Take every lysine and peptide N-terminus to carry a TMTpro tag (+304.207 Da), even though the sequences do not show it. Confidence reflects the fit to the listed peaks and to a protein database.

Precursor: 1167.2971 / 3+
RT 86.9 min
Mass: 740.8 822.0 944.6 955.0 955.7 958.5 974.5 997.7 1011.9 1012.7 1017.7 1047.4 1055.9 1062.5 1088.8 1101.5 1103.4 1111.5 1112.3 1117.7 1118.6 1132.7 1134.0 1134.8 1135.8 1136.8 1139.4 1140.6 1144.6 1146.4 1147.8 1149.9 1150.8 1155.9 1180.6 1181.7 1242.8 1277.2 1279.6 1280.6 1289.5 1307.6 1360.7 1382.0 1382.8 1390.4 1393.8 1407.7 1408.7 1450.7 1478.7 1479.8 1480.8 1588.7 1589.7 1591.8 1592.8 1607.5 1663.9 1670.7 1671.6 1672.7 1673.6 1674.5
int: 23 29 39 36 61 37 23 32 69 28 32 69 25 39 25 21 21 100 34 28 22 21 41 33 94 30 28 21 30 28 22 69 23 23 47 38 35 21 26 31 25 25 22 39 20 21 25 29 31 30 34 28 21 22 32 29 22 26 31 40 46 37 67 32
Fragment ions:
y9: 1017.7
y10: 1180.6
y11: 1279.6
y12: 1407.7
y13: 1478.7
y14: 1591.8
b3: 997.7
b8^2: 740.8
b9^2: 822.0
b12^2: 1011.9
b13^2: 1047.4
b14^2: 1111.5
b20^2: 1450.7
b24^2: 1663.9
y19^2 or b24-H2O^3: 1103.4
y10+i: 1181.7
y13+i: 1479.8
y14+i: 1592.8
Sequences that fit: {"FIKPLSNAYHELAQVYSTNNPSELR": 0.99}
PTMs: only the fixed ones
Molecular formula: C146[13C]14H249N37[15N]4O46
Precursor error: -1.8 ppm
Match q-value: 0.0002
From protein: COP9 signalosome complex subunit 3 (COPS3, Q9UNS2)

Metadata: Biological source: Homo sapiens. Recorded for this sample: strain: HEK293T; material: cultured cells; extract: AHA-labelled newly synthesized proteins, streptavidin enrichment. The proteins had been digested by trypsin. Setup: Orbitrap Fusion Lumos, CID. Fragment masses are of low resolution, good to about 0.5 m/z.